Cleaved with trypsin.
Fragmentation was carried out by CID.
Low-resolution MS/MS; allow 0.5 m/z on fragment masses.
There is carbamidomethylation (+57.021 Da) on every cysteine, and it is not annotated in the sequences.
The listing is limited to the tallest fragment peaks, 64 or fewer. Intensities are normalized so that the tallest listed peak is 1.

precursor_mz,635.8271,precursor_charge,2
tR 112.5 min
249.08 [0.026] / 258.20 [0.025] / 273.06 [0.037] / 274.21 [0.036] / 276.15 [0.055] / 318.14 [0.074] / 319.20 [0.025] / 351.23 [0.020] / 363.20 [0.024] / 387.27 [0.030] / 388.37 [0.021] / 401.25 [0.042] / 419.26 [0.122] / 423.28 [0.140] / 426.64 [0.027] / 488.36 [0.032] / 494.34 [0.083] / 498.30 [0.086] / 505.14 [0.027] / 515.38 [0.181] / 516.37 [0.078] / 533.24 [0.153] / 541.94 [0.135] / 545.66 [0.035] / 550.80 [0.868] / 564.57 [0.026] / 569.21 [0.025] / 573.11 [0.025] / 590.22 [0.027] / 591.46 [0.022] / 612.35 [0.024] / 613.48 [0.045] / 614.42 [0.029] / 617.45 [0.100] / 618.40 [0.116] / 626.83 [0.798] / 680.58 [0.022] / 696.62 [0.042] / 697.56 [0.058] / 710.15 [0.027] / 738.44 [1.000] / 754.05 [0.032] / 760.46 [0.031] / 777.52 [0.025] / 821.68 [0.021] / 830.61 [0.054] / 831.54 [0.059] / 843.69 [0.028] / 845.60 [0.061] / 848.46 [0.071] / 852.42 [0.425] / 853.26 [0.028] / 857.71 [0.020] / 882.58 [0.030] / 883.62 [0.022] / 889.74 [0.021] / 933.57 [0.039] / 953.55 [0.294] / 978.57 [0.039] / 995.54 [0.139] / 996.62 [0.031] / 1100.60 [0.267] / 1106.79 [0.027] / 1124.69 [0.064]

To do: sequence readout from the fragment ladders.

The neutral mass is 1269.640 Da for the 2+ precursor at m/z 635.8271.

The y ions, taken from the C-terminus, build up from water plus a proton (19.018):
y2 276.15: +257.13 = a gap consistent with A + W, or C(+57.02) + P, or E + K/Q, or R + T
y3 423.28: +147.13 = F
y4 494.34: +71.06 = A
y6 738.44: +244.10 = a gap consistent with D + E, or F + P, or L/I + M, or M(+15.99) + P
y7 852.42: +113.98 = N
y8 953.55: +101.13 = T
y9 1100.60: +147.05 = F
Gap between the last y ion and the whole peptide (MH+): 170.05 = a gap consistent with A + V, or G + L/I

b ions in order from the N-terminus, measured from a proton (1.007):
b? 318.14: +317.13 = a gap consistent with M + W
b? 419.26: +101.12 = T
b? 533.24: +113.98 = N
b? 777.52: +244.28 = a gap consistent with D + E, or F + P, or L/I + M, or M(+15.99) + P
b? 848.46: +70.94 = A
b? 995.54: +147.08 = F
b? 1124.69: +129.15 = E
Last b ion to whole peptide (MH+, less water): 127.95 = K/Q

Partial sequence: <gap 170.05>FTN<gap 244.28>AFE(K/Q).

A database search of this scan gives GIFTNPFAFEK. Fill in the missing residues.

GI accounts for the 170.05 gap (calc. 170.106).
PF accounts for the 244.28 gap (calc. 244.121).
Peptide mass: 1269.639 Da (calculated).

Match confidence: near certain
Fragment annotation: 738.44 -> y6 | 550.80 -> y9++ | 626.83 -> prec-H2O++ | 852.42 -> y7 | 953.55 -> y8 | 1100.60 -> y9 | 515.38 -> b5-H2O | 533.24 -> b5 | 423.28 -> y3 | 995.54 -> b9 | 541.94 -> y9-H2O++ | 419.26 -> b4 | 494.34 -> y4 | 318.14 -> b3 | 848.46 -> b8 | 1124.69 -> b10 | 831.54 -> b8-NH3 | 276.15 -> y2 | 401.25 -> b4-H2O | 978.57 -> b9-NH3 | 760.46 -> b7-NH3 | 996.62 -> b9 isotope | 853.26 -> y7 isotope | 258.20 -> y2-H2O | 777.52 -> b7 | 612.35 -> b6-H2O